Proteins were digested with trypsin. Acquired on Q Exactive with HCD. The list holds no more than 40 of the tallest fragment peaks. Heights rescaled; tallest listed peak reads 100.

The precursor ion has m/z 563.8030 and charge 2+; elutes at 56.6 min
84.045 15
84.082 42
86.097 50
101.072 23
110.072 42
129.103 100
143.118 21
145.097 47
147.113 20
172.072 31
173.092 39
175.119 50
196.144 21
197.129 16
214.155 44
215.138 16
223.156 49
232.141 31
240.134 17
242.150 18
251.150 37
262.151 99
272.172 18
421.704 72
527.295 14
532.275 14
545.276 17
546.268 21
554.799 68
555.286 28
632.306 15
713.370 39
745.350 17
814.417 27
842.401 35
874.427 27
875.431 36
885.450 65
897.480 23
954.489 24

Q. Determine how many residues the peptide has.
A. It contains 11 residues.

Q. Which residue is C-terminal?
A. R, that is, arginine.

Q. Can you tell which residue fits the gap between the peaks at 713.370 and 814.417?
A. The peaks are 101.047 apart, matching threonine (T) with residue mass 101.048.

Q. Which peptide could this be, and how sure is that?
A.
1) QIATGGNVNPR, firm

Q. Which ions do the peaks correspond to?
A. 84.045 (imm Q-NH3), 86.097 (imm L/I), 101.072 (a1), 175.119 (y1), 214.155 (a2), 242.150 (b2), 272.172 (y2), 554.799 (precursor-H2O^2), 555.286 (precursor-NH3^2), 713.370 (y7), 814.417 (y8), 885.450 (y9)

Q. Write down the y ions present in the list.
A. y1, y2, y7, y8 and y9.